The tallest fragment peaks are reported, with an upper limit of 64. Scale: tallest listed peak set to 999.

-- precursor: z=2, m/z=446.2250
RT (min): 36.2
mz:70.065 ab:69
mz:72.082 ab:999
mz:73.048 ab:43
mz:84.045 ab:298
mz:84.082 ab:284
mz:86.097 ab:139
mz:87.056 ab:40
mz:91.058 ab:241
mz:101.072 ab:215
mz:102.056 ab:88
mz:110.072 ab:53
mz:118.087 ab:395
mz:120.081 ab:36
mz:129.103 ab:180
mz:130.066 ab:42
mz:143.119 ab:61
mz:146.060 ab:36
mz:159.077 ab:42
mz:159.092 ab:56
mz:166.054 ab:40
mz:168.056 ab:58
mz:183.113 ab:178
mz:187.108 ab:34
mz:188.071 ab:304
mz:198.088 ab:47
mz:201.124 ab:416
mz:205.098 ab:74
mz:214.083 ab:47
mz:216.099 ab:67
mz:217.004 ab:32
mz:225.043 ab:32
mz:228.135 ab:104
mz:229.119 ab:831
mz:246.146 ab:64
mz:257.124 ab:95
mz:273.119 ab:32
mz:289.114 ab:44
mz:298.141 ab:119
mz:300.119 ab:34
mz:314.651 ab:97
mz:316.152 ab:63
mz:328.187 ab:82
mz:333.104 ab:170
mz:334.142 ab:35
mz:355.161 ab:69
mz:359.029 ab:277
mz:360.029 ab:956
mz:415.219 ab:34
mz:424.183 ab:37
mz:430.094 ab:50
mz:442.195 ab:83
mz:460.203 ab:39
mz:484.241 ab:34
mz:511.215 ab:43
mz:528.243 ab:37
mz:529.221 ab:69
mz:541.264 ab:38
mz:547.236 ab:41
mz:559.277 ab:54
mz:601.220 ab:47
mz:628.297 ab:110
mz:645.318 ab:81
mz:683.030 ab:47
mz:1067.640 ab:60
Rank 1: VEVSSGSQV (prob. 0.99)
PTMs: none
Calculated monoisotopic mass: 890.4345 Da
Bond coverage: 6 of 8
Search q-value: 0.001
Protein's organism: Homo sapiens
Residues the ladder does not order: V1-E2, S5-G6
Marked peaks: Imm-V 72.082, b2 229.119, a2 201.124, y1 118.087, Imm-E-H2O 84.045, Imm-Q 101.072, b7-H2O 628.297, y2-H2O 228.135, Imm-E 102.056, b3 328.187, y7-H2O 645.318, y2 246.146, y3-NH3 316.152, b6 559.277, y6-NH3 547.236, y5-NH3 460.203, b6-H2O 541.264, b5-H2O 484.241, b4 415.219, int GSQ 273.119

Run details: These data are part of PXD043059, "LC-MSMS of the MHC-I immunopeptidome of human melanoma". The material is from Homo sapiens. Experimental condition: extract: MHC class I immunoprecipitated peptides. The peptides under study were measured in the absence of a protease digestion step. Tandem mass spectra were obtained on orbitrap.